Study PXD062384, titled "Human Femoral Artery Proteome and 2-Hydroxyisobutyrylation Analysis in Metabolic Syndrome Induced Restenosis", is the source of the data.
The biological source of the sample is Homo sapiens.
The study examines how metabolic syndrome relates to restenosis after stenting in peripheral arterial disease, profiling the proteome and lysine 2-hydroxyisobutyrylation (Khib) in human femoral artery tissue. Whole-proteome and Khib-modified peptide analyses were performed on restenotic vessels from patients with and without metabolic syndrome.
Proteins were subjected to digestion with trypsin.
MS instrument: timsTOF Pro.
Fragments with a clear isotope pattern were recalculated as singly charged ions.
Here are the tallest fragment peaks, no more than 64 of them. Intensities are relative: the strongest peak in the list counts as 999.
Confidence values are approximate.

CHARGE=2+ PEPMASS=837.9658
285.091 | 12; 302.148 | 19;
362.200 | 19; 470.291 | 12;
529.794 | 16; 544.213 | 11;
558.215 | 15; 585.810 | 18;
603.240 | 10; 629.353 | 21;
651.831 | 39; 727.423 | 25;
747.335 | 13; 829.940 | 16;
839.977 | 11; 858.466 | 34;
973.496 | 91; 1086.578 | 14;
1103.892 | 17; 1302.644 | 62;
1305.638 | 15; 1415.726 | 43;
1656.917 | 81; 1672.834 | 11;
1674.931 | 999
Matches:
1. RPFGVAVMDITDIIK [0.90]
Modifications: none
Molecular formula: C76H127N19O21S
Monoisotopic mass: 1673.9175 Da
Intensity explained: 85%
Protein match: Dedicator of cytokinesis protein 2 (DOCK2, Q92608)
Residues: 321-335
Precursor neutral mass: 1673.917 Da
Marked peaks: b7 727.423, b8 858.466, b9 973.496, b10 1086.578, b12 1302.644, b12^2 651.831, b13 1415.726, y4-H2O 470.291, y12-NH3^2 629.353, b11-NH3^2 585.810, parent 1674.931, internal-PFG 302.148